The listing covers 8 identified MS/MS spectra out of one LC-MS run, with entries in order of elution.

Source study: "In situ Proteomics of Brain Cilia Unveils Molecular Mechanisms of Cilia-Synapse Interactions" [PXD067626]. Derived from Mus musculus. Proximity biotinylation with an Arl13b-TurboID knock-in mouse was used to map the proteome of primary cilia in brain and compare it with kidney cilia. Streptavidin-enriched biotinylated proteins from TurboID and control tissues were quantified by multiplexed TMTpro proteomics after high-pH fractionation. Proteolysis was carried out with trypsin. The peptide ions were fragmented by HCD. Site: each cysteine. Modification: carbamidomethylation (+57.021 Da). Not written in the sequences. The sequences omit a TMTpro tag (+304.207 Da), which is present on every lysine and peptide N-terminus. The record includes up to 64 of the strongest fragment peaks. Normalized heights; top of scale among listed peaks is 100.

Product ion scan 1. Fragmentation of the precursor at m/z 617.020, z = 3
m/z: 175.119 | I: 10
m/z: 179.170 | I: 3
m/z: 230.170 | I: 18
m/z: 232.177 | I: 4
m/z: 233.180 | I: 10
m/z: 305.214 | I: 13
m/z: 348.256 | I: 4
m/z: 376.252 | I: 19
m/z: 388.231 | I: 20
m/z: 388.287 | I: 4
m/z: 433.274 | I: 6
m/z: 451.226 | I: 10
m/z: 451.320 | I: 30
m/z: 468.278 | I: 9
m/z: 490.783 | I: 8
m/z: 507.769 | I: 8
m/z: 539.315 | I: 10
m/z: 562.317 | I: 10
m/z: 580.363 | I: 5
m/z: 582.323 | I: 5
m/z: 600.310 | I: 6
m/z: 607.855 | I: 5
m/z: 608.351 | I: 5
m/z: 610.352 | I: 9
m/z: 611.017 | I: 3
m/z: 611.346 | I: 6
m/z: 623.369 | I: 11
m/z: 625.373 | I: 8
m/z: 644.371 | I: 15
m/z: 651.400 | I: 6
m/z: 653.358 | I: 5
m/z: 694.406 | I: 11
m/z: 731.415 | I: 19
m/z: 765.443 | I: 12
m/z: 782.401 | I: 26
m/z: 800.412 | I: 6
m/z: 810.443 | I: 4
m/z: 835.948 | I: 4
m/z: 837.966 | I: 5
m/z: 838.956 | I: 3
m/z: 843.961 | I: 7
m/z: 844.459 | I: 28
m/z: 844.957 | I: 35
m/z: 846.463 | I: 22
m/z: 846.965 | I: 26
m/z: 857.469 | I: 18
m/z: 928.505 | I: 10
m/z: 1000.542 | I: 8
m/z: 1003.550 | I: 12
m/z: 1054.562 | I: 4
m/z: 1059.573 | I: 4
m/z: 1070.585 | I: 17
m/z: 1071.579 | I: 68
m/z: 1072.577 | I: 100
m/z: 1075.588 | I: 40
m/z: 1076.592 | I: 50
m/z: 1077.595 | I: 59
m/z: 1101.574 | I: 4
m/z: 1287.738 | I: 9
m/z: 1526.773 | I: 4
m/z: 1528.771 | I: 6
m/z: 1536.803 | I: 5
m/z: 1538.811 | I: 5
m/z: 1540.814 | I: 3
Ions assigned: y1 +R = 175.119, y3 +VN = 388.231, y5 +PD = 600.310, y9 = 1287.738, y9++ = 644.371, b1 +Q = 433.274, b2 +E = 562.317, b6++ = 625.373, b8++ +PD = 731.415, b10++ +VN = 837.966, b5-NH3 = 800.412, precursor-H2O+++ = 611.017, precursor-NH3+++ = 611.346, intact tag = 305.214
Match: QEPASKPDVNR [0.90]

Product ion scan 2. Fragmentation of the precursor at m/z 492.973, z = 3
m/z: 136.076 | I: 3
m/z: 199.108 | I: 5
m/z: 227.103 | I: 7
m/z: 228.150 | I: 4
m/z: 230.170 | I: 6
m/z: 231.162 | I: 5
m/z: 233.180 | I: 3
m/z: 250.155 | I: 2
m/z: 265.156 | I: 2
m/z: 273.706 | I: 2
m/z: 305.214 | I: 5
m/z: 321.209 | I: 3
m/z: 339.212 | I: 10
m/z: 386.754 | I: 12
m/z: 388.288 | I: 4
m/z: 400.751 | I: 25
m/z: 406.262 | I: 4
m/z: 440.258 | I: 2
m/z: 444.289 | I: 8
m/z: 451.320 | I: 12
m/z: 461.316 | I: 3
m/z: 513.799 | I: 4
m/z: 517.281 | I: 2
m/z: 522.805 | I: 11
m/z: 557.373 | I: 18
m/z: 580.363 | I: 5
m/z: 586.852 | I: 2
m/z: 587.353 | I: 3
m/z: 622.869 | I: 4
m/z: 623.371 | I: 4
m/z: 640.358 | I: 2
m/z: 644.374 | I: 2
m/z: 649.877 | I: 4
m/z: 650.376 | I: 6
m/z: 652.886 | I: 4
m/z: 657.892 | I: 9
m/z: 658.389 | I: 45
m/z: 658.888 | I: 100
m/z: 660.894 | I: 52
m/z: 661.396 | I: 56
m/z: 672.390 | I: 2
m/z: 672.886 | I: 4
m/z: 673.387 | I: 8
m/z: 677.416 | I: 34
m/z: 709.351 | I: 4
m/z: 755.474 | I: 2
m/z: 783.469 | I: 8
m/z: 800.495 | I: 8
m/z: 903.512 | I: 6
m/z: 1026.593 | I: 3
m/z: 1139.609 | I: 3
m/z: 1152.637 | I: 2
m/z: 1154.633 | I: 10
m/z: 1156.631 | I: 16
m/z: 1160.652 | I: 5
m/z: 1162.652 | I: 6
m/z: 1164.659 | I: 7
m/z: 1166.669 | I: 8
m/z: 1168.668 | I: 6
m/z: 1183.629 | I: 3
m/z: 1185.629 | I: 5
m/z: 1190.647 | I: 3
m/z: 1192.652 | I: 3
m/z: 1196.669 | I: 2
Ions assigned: y1 +K = 451.320, y2 +E = 580.363, y3 +P = 677.416, y3++ = 339.212, y5 +PE = 903.512, b1 +R = 461.316, b1++ = 231.162, b4 +IPE = 800.495, b4++ = 400.751, b6 +PE = 1026.593, b6++ = 513.799, b2-NH3 = 557.373, b4-NH3 = 783.469, intact tag = 305.214
Match: RIPEPEK [0.99]

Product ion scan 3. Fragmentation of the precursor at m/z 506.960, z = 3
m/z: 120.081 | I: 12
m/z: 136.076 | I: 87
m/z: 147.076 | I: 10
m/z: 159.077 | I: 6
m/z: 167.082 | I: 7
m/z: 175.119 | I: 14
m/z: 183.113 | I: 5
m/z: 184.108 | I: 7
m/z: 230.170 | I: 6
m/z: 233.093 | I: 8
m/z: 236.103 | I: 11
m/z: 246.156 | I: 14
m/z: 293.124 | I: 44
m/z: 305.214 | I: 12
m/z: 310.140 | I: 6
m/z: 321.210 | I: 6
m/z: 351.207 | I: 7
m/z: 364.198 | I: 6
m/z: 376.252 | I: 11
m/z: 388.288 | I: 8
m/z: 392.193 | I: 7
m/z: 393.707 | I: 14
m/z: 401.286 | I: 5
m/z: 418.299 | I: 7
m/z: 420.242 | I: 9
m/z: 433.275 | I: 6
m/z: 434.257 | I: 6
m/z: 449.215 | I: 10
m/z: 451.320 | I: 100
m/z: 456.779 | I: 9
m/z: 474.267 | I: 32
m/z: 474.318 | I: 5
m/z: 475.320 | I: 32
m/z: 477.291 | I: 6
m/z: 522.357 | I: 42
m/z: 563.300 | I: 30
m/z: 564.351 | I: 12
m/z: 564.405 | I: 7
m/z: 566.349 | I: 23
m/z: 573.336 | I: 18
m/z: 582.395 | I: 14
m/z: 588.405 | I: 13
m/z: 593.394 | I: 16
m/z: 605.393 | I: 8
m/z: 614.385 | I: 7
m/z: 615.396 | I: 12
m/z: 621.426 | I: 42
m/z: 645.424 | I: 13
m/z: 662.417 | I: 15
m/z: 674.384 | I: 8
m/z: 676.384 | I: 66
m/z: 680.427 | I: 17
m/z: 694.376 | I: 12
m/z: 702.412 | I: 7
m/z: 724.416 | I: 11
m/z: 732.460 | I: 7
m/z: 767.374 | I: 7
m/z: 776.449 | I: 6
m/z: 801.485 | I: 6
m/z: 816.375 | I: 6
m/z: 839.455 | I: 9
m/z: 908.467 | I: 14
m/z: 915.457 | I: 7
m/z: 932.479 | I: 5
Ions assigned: y1 +K = 451.320, y2 +A = 522.357, y3 +A = 593.394, y4 +S = 680.427, b1 +E = 434.257, b2 +E = 563.300, b3 +I = 676.384, b4 +Y = 839.455, y4-H2O = 662.417, b5-H2O = 908.467, internal SA = 159.077, imm(Y) = 136.076, intact tag = 305.214
Match: EEIYSAAK [0.99]

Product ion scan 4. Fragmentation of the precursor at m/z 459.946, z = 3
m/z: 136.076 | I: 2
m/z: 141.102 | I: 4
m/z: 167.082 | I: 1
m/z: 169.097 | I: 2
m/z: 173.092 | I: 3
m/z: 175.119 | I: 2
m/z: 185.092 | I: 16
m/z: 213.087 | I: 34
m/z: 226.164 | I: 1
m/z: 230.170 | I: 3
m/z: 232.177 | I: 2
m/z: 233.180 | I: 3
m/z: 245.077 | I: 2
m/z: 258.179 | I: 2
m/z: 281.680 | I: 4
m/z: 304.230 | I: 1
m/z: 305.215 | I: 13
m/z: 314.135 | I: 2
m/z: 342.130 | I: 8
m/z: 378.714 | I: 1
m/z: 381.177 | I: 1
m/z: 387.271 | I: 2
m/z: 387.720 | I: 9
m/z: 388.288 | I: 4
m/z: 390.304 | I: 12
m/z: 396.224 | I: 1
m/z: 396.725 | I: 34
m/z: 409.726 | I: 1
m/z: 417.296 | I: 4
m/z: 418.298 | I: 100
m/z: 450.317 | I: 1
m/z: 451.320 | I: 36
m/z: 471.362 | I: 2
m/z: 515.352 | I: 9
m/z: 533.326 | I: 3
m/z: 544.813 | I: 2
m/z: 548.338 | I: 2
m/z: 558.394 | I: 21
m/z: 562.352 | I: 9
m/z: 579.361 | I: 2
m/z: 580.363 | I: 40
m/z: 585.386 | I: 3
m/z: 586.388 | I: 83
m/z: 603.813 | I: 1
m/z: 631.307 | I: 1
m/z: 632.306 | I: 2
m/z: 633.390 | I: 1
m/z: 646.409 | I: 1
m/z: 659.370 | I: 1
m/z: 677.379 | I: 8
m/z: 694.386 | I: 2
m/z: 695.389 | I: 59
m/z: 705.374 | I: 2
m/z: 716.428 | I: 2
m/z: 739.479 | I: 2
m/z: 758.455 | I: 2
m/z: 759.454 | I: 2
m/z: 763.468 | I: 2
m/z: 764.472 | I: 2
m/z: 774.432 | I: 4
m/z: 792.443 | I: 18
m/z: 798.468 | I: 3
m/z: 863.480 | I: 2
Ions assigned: y1 +K = 451.320, y1++ = 226.164, y2 +E = 580.363, y3 +D = 695.389, y4 +P = 792.443, y4++ = 396.725, y5 +A = 863.480, b1 +L = 418.298, b2 +P = 515.352, b3 +A = 586.388, b5 +PD = 798.468, y2-H2O = 562.352, y2-H2O++ = 281.680, y3-H2O = 677.379, y4-H2O = 774.432, y4-H2O++ = 387.720, a1 = 390.304, a3 = 558.394, internal PA-CO = 141.102, internal PA = 169.097, internal PD-CO = 185.092, internal PD = 213.087, internal DE = 245.077, internal PDE = 342.130, internal PAPD = 381.177, intact tag = 305.215
Match: LPAPDEK [0.95]

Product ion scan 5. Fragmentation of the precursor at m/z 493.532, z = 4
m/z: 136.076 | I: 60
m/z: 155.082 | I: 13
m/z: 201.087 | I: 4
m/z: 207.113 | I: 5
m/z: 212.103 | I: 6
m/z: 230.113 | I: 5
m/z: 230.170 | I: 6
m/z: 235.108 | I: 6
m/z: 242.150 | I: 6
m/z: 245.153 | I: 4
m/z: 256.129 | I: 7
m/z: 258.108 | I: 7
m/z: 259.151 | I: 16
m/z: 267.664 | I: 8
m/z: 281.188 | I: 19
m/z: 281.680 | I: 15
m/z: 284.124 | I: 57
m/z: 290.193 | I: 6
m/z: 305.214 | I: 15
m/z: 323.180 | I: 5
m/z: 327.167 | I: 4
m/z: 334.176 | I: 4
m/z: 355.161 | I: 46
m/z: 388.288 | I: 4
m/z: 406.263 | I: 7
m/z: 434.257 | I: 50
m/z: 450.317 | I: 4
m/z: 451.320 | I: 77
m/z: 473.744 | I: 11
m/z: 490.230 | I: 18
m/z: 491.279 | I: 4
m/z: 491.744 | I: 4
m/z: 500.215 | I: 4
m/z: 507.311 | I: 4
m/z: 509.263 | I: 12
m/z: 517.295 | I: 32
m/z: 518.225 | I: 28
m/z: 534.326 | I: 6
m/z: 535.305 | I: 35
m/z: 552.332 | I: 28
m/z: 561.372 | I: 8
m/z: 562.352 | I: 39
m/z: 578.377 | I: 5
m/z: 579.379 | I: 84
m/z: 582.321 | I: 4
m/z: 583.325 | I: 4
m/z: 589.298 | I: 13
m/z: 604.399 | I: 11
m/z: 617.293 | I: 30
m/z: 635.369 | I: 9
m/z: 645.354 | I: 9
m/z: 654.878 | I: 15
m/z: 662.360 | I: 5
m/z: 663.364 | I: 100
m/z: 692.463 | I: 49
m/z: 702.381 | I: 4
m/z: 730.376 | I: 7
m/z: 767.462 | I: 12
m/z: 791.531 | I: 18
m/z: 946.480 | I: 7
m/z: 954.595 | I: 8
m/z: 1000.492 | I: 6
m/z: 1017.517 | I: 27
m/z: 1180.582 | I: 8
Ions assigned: y1 +K = 451.320, y2 +Q = 579.379, y2++ = 290.193, y3 +I = 692.463, y4 +V = 791.531, y5 +Y = 954.595, y9++ = 654.878, b1 +E = 434.257, b2 +T = 535.305, b3 +Q = 663.364, b6 +PGE = 946.480, b7 +A = 1017.517, b8 +Y = 1180.582, y2-H2O = 561.372, y2-NH3 = 562.352, y2-NH3++ = 281.680, b2-H2O = 517.295, b3-H2O = 645.354, b7-NH3 = 1000.492, a1 = 406.263, a2 = 507.311, a3 = 635.369, internal PG = 155.082, internal EA = 201.087, internal AY-CO = 207.113, internal TQ-H2O = 212.103, internal TQ = 230.113, internal AY = 235.108, internal IQ = 242.150, internal GEA = 258.108, internal PGE = 284.124, internal TQP = 327.167, internal AYV = 334.176, internal PGEA = 355.161, internal PGEAY = 518.225, internal PGEAYV = 617.293, imm(Y) = 136.076, intact tag = 305.214
Match: ETQPGEAYVIQK [0.99]

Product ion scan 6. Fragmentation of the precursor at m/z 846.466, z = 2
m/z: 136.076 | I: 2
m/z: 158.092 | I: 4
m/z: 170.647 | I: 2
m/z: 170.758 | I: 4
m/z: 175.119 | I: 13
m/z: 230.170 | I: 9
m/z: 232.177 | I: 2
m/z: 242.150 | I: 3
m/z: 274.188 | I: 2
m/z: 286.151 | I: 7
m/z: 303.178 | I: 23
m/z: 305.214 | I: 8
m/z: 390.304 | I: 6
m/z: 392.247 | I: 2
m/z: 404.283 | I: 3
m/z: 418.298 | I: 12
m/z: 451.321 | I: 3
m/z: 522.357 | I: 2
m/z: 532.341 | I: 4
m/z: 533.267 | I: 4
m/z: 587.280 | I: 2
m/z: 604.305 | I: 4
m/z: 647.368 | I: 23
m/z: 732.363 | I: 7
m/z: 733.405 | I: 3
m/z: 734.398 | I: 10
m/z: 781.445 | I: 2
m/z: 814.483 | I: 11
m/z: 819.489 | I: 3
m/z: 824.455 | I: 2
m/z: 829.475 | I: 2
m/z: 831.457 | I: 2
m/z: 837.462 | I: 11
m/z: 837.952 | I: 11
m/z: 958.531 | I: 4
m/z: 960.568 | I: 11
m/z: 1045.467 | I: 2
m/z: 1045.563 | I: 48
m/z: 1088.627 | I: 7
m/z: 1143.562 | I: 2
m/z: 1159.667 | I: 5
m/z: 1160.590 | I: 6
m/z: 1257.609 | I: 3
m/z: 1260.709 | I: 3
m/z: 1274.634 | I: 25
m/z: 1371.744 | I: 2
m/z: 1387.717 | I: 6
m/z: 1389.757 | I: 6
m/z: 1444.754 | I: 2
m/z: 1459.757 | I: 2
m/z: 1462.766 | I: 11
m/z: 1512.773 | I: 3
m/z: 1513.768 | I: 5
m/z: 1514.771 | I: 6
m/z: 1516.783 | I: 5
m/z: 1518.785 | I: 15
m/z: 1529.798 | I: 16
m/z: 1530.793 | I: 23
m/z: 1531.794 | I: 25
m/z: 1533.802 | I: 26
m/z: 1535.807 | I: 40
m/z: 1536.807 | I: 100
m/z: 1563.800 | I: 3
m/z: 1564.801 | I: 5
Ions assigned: y1 +R = 175.119, y2 +Q = 303.178, y4 +TE = 533.267, y5 +A = 604.305, y6 +Q = 732.363, y8 +IL = 958.531, y9 +S = 1045.563, y10 +D = 1160.590, y11 +N = 1274.634, b1 +L = 418.298, b2 +N = 532.341, b3 +D = 647.368, b4 +S = 734.398, b6 +IL = 960.568, b7 +Q = 1088.627, b8 +A = 1159.667, b9 +T = 1260.709, b10 +E = 1389.757, y1-NH3 = 158.092, y2-NH3 = 286.151, y5-NH3 = 587.280, y10-NH3 = 1143.562, y11-NH3 = 1257.609, b5-H2O = 829.475, b10-H2O = 1371.744, a1 = 390.304, precursor-H2O++ = 837.462, precursor-NH3++ = 837.952, internal LQ = 242.150, intact tag = 305.214
Match: LNDSILQATEQR [0.99]

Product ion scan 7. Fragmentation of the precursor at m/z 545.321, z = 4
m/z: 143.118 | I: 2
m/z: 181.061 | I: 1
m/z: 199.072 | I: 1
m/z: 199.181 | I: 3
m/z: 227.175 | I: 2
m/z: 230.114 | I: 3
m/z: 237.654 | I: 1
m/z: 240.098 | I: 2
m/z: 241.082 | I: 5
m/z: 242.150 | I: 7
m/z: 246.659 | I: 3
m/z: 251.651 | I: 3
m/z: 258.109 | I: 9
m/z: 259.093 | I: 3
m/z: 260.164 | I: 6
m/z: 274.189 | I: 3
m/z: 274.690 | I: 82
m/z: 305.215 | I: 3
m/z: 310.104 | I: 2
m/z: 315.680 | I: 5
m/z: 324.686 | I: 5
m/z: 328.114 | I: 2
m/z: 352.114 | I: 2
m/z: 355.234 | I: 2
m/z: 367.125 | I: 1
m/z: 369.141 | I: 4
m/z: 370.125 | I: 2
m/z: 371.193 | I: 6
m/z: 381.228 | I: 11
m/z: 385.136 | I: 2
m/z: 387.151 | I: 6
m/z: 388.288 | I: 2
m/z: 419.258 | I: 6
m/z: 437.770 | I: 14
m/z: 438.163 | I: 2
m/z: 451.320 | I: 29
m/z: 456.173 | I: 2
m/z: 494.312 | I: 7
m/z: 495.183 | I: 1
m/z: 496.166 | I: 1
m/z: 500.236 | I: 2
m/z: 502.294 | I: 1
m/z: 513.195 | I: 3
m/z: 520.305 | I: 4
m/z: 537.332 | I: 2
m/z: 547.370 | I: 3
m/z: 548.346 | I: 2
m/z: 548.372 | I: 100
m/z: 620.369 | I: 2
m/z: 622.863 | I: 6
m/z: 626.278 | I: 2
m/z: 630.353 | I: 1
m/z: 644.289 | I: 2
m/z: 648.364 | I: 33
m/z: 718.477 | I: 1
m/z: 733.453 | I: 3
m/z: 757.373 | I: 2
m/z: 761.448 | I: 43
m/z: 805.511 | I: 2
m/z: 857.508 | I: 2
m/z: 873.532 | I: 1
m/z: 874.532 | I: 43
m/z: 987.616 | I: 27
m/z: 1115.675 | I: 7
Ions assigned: y1 +K = 451.320, y2 +P = 548.372, y2++ = 274.690, y4 +GI = 718.477, y5 +S = 805.511, b1 +N = 419.258, b2 +T = 520.305, b3 +Q = 648.364, b4 +I = 761.448, b5 +I = 874.532, b6 +I = 987.616, b7 +Q = 1115.675, b2-H2O = 502.294, b3-H2O = 630.353, b5-NH3 = 857.508, a3 = 620.369, a4 = 733.453, internal II-CO = 199.181, internal II = 227.175, internal TQ = 230.114, internal QE-H2O = 240.098, internal EE-H2O = 241.082, internal QI = 242.150, internal QE = 258.109, internal EE = 259.093, internal QII = 355.234, internal QEE-H2O = 369.141, internal IQE = 371.193, internal QEE = 387.151, internal IQEE = 500.236, intact tag = 305.215
Match: NTQIIIQEESGIPK [0.99]

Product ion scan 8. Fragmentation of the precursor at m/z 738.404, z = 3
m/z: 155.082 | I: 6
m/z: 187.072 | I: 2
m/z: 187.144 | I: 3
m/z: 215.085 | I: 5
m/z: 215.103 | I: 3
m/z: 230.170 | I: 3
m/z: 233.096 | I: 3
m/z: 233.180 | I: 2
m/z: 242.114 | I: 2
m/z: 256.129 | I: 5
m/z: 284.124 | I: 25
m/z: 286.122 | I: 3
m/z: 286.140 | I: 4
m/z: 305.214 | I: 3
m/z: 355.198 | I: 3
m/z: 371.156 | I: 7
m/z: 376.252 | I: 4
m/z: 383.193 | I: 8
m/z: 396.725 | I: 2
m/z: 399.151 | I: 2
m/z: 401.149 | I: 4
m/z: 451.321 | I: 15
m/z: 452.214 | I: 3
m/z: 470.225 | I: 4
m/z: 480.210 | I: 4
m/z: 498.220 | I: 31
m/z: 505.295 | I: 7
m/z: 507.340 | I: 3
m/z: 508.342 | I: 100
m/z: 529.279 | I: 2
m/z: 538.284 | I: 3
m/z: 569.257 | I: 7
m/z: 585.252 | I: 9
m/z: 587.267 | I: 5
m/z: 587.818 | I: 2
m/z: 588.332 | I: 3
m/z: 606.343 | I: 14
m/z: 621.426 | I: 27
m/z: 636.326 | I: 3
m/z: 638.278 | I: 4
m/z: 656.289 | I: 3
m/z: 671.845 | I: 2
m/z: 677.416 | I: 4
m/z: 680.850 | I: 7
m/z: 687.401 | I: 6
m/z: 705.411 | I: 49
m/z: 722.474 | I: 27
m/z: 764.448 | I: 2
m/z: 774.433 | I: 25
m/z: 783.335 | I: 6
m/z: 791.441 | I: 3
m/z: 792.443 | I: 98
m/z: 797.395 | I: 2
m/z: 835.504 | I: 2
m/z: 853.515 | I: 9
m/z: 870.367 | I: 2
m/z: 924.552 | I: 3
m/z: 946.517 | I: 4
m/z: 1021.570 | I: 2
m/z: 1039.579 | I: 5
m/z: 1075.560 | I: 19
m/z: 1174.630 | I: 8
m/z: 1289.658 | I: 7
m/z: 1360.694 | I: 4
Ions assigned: y1 +K = 451.321, y2 +G = 508.342, y3 +L = 621.426, y4 +T = 722.474, y5 +M = 853.515, y6 +A = 924.552, y7 +D = 1039.579, b1 +A = 376.252, b2 +E = 505.295, b3 +T = 606.343, b4 +V = 705.411, b5 +S = 792.443, b7 +PG = 946.517, b8 +E = 1075.560, b9 +V = 1174.630, b10 +D = 1289.658, b11 +A = 1360.694, y5-H2O = 835.504, y7-H2O = 1021.570, b3-H2O = 588.332, b4-H2O = 687.401, b5-H2O = 774.433, a4 = 677.416, a5 = 764.448, internal PG = 155.082, internal GE = 187.072, internal MT-H2O = 215.085, internal VD = 215.103, internal MT = 233.096, internal SPG = 242.114, internal PGE = 284.124, internal GEV = 286.140, internal SPGE = 371.156, internal PGEV = 383.193, internal PGEVD = 498.220, internal PGEVDA = 569.257, intact tag = 305.214
Match: AETVSPGEVDAMTLGK [0.99]